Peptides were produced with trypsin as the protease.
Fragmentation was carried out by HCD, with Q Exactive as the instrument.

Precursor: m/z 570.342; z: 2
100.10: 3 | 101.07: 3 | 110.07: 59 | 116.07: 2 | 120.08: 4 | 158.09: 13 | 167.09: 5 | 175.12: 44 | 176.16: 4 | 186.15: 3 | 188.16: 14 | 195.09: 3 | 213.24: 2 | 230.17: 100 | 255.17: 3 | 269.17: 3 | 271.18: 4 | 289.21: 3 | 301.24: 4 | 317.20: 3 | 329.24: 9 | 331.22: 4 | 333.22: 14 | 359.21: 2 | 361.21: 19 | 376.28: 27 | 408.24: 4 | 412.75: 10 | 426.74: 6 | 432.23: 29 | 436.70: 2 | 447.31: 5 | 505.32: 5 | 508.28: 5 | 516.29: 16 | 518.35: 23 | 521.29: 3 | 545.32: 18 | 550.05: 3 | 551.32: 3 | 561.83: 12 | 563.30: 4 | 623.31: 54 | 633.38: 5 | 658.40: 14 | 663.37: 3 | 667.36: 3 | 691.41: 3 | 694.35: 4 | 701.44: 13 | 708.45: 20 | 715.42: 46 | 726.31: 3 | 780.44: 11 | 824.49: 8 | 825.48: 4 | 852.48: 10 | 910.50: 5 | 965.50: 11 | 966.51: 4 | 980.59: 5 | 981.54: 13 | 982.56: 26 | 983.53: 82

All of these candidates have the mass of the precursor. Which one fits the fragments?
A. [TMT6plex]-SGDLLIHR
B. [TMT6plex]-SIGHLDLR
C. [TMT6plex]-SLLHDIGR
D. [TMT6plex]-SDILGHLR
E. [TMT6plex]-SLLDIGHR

The peptide is [TMT6plex]-SDILGHLR (D).

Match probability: 99%
Ions assigned: 110.07 immonium H; 158.09 y(1)-NH3; 175.12 y(1); 230.17 cleaved tag; 271.18 y(2)-NH3; 289.21 a(1); 317.20 b(1); 408.24 y(3)-NH3; 426.74 b(6)^2+; 432.23 b(2); 545.32 b(3); 561.83 prec-NH3^2+; 658.40 b(4); 708.45 y(6); 715.42 b(5); 824.49 a(6); 852.48 b(6)